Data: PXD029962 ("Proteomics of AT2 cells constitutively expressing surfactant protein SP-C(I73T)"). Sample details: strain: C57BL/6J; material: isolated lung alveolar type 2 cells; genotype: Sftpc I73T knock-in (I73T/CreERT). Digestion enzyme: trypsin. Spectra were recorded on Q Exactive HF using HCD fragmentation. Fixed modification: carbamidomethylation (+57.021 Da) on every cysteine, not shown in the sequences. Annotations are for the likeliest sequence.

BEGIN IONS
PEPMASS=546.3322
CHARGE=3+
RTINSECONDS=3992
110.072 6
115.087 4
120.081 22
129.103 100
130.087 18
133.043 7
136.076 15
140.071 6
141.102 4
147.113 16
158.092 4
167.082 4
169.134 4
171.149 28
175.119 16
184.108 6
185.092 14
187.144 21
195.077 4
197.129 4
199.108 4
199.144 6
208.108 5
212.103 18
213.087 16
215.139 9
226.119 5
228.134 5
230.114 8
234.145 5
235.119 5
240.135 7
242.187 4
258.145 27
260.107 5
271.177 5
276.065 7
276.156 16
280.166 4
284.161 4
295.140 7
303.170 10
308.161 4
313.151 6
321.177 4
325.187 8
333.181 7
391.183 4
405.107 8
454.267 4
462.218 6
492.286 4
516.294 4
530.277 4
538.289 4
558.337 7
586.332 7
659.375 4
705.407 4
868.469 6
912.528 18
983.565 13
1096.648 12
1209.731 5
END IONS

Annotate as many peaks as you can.
129.10 y1-H2O, 130.09 y1-NH3, 147.11 y1, 171.15 a2, 199.14 b2, 234.15 y2, 303.17 y3-H2O, 321.18 y3, 492.29 y9++, 659.38 y6, 912.53 y8, 983.57 y9, 1096.65 y10, 1209.73 y11

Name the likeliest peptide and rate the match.
1. VVQTLLAPRPLQSSK [99%]

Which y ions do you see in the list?
y1, y2, y3, y6, y8, y9, y10 and y11.